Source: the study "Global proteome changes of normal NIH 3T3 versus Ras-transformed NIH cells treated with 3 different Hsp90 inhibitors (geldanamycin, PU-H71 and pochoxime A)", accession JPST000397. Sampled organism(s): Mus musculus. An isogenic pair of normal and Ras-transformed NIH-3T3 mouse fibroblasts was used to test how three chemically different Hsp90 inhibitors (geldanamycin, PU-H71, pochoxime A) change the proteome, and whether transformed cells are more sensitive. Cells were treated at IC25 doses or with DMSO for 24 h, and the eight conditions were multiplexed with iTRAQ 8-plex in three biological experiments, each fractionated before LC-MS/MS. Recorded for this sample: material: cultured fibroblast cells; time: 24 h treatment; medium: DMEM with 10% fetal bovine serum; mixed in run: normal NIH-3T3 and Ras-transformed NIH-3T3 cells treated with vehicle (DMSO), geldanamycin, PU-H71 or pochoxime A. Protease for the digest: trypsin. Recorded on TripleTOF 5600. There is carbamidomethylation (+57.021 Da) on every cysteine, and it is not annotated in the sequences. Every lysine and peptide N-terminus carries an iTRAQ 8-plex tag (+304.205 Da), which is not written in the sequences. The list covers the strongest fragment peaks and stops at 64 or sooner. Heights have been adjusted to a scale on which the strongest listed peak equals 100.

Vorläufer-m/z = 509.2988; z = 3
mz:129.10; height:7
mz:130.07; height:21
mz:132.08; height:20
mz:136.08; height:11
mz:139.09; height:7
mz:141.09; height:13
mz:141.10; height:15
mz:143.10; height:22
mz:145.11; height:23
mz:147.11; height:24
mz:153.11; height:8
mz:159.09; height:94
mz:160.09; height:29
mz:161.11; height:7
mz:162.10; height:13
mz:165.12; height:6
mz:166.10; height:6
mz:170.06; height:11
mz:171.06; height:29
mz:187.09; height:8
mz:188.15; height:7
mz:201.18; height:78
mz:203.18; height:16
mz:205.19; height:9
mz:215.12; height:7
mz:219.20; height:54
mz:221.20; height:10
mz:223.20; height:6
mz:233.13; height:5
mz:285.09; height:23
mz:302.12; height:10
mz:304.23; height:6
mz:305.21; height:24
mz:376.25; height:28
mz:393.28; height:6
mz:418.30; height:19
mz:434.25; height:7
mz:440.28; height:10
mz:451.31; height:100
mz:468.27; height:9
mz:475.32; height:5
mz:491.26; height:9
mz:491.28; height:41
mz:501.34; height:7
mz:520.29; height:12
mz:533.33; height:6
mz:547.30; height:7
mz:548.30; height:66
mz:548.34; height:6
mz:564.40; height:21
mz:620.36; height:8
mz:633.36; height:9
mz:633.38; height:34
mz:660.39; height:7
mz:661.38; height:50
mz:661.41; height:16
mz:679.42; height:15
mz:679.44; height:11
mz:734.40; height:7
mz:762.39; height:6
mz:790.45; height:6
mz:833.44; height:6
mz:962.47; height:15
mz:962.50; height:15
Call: ERQEDLK - about even or QDIGEEVK - less likely
Measured neutral mass: 1524.875 Da
Fragment matches for the leading candidate:
mz:129.10; height:7; id:?
mz:130.07; height:21; id:?
mz:132.08; height:20; id:?
mz:136.08; height:11; id:?
mz:139.09; height:7; id:?
mz:141.09; height:13; id:?
mz:141.10; height:15; id:?
mz:143.10; height:22; id:?
mz:145.11; height:23; id:?
mz:147.11; height:24; id:?
mz:153.11; height:8; id:?
mz:159.09; height:94; id:?
mz:160.09; height:29; id:?
mz:161.11; height:7; id:?
mz:162.10; height:13; id:?
mz:165.12; height:6; id:?
mz:166.10; height:6; id:?
mz:170.06; height:11; id:?
mz:171.06; height:29; id:?
mz:187.09; height:8; id:?
mz:188.15; height:7; id:?
mz:201.18; height:78; id:?
mz:203.18; height:16; id:?
mz:205.19; height:9; id:?
mz:215.12; height:7; id:?
mz:219.20; height:54; id:?
mz:221.20; height:10; id:?
mz:223.20; height:6; id:?
mz:233.13; height:5; id:?
mz:285.09; height:23; id:?
mz:302.12; height:10; id:?
mz:304.23; height:6; id:?
mz:305.21; height:24; id:?
mz:376.25; height:28; id:?
mz:393.28; height:6; id:?
mz:418.30; height:19; id:?
mz:434.25; height:7; id:b_1
mz:440.28; height:10; id:?
mz:451.31; height:100; id:y_1
mz:468.27; height:9; id:?
mz:475.32; height:5; id:?
mz:491.26; height:9; id:?
mz:491.28; height:41; id:?
mz:501.34; height:7; id:?
mz:520.29; height:12; id:?
mz:533.33; height:6; id:?
mz:547.30; height:7; id:?
mz:548.30; height:66; id:?
mz:548.34; height:6; id:?
mz:564.40; height:21; id:y_2
mz:620.36; height:8; id:?
mz:633.36; height:9; id:?
mz:633.38; height:34; id:?
mz:660.39; height:7; id:?
mz:661.38; height:50; id:?
mz:661.41; height:16; id:y_3-H2O
mz:679.42; height:15; id:?
mz:679.44; height:11; id:y_3
mz:734.40; height:7; id:?
mz:762.39; height:6; id:?
mz:790.45; height:6; id:y_4-H2O
mz:833.44; height:6; id:?
mz:962.47; height:15; id:b_5
mz:962.50; height:15; id:?